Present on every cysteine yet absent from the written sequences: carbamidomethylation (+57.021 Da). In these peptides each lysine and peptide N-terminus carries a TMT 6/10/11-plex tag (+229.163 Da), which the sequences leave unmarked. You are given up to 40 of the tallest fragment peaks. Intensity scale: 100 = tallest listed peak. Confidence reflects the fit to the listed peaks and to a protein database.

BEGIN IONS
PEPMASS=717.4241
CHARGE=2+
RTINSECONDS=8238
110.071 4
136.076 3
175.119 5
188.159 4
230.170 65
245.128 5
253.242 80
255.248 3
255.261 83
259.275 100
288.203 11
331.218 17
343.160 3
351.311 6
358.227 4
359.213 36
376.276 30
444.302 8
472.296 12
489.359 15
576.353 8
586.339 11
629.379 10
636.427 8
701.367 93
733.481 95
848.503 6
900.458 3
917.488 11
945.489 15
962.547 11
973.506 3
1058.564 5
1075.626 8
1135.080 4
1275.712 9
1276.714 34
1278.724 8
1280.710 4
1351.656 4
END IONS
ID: EINDPFLK (high)
Modifications: only the fixed ones; Formula: C61[13C]8H110N12[15N]2O18; Monoisotopic mass: 1432.8332 Da; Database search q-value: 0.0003; Observed mass: 1432.834 Da; Order not shown by the fragments: none
Fragment assignments: {"whole tag": 230.170, "int(PF)": 245.128, "a1+": 331.218, "int(IND)": 343.160, "b1+": 359.213, "y1+": 376.276, "a2+": 444.302, "b2+": 472.296, "y2+": 489.359, "b3+": 586.339, "y3+": 636.427, "b4+": 701.367, "y4+": 733.481, "y5+": 848.503, "a6+": 917.488, "b6+": 945.489, "y6+": 962.547, "b7+": 1058.564, "y7+": 1075.626}

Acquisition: Sample origin: Mytilus galloprovincialis. Protein cleavage by trypsin. Instrument for these spectra: LTQ Orbitrap Elite.